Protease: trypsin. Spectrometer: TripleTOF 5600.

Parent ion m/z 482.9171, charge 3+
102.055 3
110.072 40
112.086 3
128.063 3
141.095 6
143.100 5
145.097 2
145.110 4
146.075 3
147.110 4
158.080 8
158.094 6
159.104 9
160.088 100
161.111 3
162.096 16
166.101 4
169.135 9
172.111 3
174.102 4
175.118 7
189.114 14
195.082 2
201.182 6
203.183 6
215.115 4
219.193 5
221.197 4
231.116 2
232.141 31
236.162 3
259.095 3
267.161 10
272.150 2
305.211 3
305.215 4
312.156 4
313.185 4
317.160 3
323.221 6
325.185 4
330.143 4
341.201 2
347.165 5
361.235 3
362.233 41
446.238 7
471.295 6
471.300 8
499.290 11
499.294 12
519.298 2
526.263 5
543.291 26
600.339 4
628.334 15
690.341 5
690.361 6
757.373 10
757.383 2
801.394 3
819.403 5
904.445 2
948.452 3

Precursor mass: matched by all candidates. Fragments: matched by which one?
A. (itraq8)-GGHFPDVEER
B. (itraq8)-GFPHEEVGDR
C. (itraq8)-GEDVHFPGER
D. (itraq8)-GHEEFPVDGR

Option: D; peptide: (itraq8)-GHEEFPVDGR.

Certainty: high
Fragment assignments: 102.055 imm(E); 110.072 imm(H); 158.094 y1-NH3; 175.118 y1; 215.115 y2-NH3; 232.141 y2; 259.095 int EE; 272.150 y5++; 305.215 intact tag; 312.156 int PVD; 330.143 y3-NH3; 347.165 y3; 362.233 b1; 446.238 y4; 471.300 a2; 499.294 b2; 526.263 y5-NH3; 543.291 y5; 600.339 a3; 628.334 b3; 690.361 y6; 757.383 b4; 801.394 y7-H2O; 819.403 y7; 904.445 b5; 948.452 y8